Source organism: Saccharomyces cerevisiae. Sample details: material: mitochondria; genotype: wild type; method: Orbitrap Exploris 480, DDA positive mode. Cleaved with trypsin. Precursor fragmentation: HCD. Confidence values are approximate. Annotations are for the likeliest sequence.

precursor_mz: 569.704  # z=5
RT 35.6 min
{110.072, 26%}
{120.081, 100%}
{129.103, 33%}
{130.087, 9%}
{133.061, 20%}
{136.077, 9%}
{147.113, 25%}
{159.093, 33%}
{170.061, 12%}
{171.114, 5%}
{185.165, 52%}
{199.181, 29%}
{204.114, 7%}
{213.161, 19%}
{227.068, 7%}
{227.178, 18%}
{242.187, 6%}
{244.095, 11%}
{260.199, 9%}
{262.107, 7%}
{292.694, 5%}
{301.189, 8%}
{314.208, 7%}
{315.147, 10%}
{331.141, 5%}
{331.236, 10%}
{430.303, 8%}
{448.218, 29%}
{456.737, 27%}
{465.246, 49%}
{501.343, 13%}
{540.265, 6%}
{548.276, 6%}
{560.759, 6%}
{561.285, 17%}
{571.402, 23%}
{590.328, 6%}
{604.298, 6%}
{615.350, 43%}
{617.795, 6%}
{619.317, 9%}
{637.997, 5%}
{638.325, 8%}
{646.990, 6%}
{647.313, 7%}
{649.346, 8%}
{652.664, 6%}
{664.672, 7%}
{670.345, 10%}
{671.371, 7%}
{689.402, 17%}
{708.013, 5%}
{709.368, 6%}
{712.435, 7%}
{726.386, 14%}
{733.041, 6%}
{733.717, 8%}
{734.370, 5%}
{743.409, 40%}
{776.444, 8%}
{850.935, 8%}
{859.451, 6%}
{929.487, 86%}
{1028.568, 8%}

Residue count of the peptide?
27 residues.

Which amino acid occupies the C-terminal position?
Lysine, i.e. K.

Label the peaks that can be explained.
147.113 [y1]; 260.199 [y2]; 331.236 [y3]; 430.303 [y4]; 501.343 [y5]; 776.444 [y8]; 859.451 [y17^2]; 637.997 [y19^3]; 670.345 [y20^3]; 242.187 [b2]; 590.328 [b5]; 689.402 [b6]; 652.664 [b18^3]; 709.368 [b20^3]; 733.041 [b21^3]; 129.103 [y1-18]; 130.087 [y1-17]; 314.208 [y3-17]; 712.435 [y8-64]; 850.935 [b16-17^2]; 448.218 [NFSV internal]; 110.072 [imm. H]; 120.081 [imm. F]

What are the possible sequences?
KINFSVFPGHQGGPHNHTIGAM(+15.99)AVALK (99%)

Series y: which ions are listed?
y1, y2, y3, y4, y5, y8, y17, y19 and y20.

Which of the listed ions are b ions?
b2, b5, b6, b18, b20 and b21.